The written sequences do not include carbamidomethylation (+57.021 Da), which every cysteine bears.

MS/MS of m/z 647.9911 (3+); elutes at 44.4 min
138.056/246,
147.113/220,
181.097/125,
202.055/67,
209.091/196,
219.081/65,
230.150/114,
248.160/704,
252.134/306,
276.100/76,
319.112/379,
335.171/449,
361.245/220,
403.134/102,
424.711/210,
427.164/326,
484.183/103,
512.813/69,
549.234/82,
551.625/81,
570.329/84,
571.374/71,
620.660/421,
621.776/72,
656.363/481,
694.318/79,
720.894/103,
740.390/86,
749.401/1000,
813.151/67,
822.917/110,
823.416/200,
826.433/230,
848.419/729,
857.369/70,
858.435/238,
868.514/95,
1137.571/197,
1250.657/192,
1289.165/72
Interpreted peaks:
147.113  y(1)+
209.091  b(2)-H2O+
219.081  internal AM(ox)
230.150  y(2)-H2O+
248.160  y(2)+
276.100  internal AM(ox)G
361.245  y(3)+
427.164  b(4)-H2O+
484.183  b(5)-H2O+
512.813  y(9)++
570.329  y(10)++
571.374  y(5)+
656.363  y(12)++
720.894  y(13)++
740.390  y(14)-H2O++
749.401  y(14)++
822.917  y(15)++
823.416  y(15)++ iso1
826.433  y(16)-CH4SO++
858.435  y(16)++
868.514  y(8)+
Top hit: EPAM(ox)GETADRPEAPIITK [very high]
Mods: oxidation on M4
Error: +0.1 ppm
Explained intensity: 55%
Neutral mass: 1940.951 Da

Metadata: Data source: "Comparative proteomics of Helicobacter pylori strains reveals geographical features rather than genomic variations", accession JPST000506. Recorded for this sample: organism: Helicobacter pylori. Protein digestion was performed with trypsin.